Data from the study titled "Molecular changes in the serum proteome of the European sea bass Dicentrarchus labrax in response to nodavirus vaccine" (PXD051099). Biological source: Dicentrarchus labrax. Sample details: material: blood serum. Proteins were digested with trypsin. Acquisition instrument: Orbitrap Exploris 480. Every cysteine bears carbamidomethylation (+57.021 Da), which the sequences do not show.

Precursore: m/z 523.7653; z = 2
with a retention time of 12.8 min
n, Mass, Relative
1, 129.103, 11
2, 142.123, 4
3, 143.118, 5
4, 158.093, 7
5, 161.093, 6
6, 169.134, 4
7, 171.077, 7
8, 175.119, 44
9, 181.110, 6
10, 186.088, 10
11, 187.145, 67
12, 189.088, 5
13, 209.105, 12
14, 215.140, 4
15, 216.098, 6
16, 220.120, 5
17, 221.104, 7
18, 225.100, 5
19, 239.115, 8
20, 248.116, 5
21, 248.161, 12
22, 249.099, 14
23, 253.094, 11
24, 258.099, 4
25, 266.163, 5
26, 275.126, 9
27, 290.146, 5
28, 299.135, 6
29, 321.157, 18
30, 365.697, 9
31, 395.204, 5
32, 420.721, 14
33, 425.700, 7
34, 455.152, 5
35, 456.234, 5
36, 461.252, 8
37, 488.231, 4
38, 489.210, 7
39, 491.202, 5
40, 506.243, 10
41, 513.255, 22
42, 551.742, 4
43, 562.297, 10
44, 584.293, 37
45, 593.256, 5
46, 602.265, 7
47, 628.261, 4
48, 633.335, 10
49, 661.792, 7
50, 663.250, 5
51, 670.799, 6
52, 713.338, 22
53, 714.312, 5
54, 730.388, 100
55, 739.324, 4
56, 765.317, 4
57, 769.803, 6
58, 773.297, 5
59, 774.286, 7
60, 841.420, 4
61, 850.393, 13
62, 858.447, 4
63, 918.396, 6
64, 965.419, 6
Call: TSQPATGTQR 99%
Formula: C41H71N15O17 | Calculated monoisotopic mass: 1045.5152 Da | Source protein: Fibronectin (fn1b, A0A8C4NUH6) | Protein positions: 1441-1450 | Taxon: Dicentrarchus labrax | Observed mass: 1045.516 Da | Order not fixed by the main ion series: T1-S2, G7-Q9
Assigned peaks: 730.388 = y_7, 175.119 = y_1, 420.721 = y_8-H2O^2+, 633.335 = y_6, 562.297 = y_5, 365.697 = y_7^2+, 461.252 = y_4, 171.077 = b_2-H2O, 158.093 = y_1-NH3, 299.135 = b_3-H2O, 161.093 = a_2, 189.088 = b_2, 841.420 = y_8-NH3, 858.447 = y_8